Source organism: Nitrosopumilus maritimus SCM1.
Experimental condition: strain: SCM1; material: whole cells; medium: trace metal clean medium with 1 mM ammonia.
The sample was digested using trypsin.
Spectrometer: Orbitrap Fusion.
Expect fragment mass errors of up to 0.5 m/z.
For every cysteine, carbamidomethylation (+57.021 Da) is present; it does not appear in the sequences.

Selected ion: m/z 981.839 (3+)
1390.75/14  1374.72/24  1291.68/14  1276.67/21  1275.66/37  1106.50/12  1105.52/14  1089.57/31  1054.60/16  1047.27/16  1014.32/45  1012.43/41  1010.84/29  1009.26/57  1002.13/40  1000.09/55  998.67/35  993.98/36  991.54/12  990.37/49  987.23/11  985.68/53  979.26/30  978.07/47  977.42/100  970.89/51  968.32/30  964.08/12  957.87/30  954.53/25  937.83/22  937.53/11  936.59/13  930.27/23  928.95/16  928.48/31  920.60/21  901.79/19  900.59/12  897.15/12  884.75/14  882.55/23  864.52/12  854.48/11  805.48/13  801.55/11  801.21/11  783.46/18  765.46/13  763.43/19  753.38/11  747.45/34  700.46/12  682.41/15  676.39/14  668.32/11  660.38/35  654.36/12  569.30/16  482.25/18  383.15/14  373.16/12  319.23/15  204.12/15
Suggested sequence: VSADITLTVTAPNGNVVSVDQVSPM(ox)LDGK (high, 90%)
Modified residues: oxidation on M25 | Chemical formula: C125H211N33O46S | Theoretical neutral mass: 2942.4907 Da | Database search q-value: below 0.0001 | Observed mass: 2942.495 Da | Residues the ladder does not order: V1-D4, I5-L7, T10-A11, P12-V16, S18-V19, Q21-V22, P24-L26, G28-K29
Marked peaks: 204.12 y2+, 319.23 y3+, 373.16 b4+, 569.30 b6-H2O+, 676.39 y6+, 682.41 b7-H2O+, 700.46 b7+, 763.43 y7+, 783.46 b8-H2O+, 801.55 b8+, 882.55 b9-H2O+, 900.59 b9+, 936.59 y18++, 977.42 b20++, 990.37 y9+, 991.54 y9+ M+1, 1054.60 b11-H2O+, 1105.52 y10+, 1106.50 y10+ M+1, 1291.68 y12+, 1390.75 y13+